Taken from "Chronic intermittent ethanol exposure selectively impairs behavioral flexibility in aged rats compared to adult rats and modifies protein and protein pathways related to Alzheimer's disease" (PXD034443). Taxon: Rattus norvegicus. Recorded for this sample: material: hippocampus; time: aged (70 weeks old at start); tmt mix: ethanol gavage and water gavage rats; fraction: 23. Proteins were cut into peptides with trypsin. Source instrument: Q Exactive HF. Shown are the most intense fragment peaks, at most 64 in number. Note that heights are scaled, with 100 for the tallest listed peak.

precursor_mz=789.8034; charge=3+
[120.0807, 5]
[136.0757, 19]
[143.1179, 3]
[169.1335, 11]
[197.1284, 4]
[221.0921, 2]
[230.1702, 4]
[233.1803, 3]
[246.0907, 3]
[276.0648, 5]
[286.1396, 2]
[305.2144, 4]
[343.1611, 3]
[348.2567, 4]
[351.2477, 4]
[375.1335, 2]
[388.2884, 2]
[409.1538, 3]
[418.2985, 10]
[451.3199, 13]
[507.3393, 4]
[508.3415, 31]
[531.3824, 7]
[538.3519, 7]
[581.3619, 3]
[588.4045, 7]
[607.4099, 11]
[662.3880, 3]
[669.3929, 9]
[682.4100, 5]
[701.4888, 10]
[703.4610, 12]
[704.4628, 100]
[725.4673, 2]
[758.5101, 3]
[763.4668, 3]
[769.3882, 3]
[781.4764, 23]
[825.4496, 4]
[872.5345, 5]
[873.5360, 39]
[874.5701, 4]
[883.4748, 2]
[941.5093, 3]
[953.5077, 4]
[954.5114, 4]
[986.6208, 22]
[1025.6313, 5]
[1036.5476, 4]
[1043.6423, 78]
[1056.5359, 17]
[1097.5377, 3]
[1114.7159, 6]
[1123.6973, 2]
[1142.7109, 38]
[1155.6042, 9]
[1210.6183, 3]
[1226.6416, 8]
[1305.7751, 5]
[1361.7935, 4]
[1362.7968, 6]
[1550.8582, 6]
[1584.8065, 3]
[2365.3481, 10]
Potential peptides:
1) [TMTpro]-ILGLGDLGVYGMGIPVGK[TMTpro]	very strong, 99%
Mods: a TMTpro tag on the N-terminus and a TMTpro tag on K18
Molecular formula: C97[13C]14H185N21[15N]4O28S
Theoretical neutral mass: 2366.3893 Da
Explained intensity: 71%
Backbone bonds with an ion: 17 of 17
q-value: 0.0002
Source protein: Malic enzyme (Me2, A0A0G2K502)
Organism: Rattus norvegicus
Residues whose order the peaks leave open: none
Ion assignments:
y4 704.4628
b8 1043.6423
b6 873.5360
b9 1142.7109
y2 508.3415
b7 986.6208
imm. Y 136.0757
y1 451.3199
y3 607.4099
internal PV-28 169.1335
b4 701.4888
b1 418.2985
b2 531.3824
b3 588.4045
a9 1114.7159
b13 1550.8582
b11 1362.7968
b8-18 1025.6313
b10 1305.7751
internal PV 197.1284
whole tag 305.2144
y14-17^2 825.4496
y6 874.5701
b5 758.5101
internal GMG 246.0907
internal YGMG 409.1538
internal GLGD 343.1611
internal YG 221.0921
internal LGD 286.1396